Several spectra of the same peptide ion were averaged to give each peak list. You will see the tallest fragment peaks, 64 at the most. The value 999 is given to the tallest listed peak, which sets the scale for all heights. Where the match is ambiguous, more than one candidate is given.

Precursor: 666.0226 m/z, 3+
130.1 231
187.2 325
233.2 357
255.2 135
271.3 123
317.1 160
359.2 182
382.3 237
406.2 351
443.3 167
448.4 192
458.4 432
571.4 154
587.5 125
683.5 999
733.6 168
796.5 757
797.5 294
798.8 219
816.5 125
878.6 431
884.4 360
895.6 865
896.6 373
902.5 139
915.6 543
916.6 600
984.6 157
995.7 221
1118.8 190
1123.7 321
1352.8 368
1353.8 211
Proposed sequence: GALGTLMTEGAVVIHGENVK
Conf.: strong
Modifications: none; Calculated monoisotopic mass: 1995.0459 Da; Matched intensity: 55%
Fragment matches:
130.1 231 y1-NH3
187.2 325 ?
233.2 357 ?
255.2 135 ?
271.3 123 a4
317.1 160 ?
359.2 182 ?
382.3 237 b5-H2O
406.2 351 ?
443.3 167 ?
448.4 192 y8 2+
458.4 432 ?
571.4 154 ?
587.5 125 ?
683.5 999 y6
733.6 168 y14-H2O 2+
796.5 757 y7
797.5 294 y7 M+1
798.8 219 y15 2+
816.5 125 ?
878.6 431 ?
884.4 360 ?
895.6 865 y8
896.6 373 y8 M+1
902.5 139 ?
915.6 543 ?
916.6 600 b19-H2O 2+
984.6 157 b11-H2O
995.7 221 ?
1118.8 190 ?
1123.7 321 ?
1352.8 368 y13
1353.8 211 y13 M+1

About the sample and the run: The sample was prepared from Zea mays. Fragmentation: HCD. Low-resolution MS/MS; allow 0.5 m/z on fragment masses.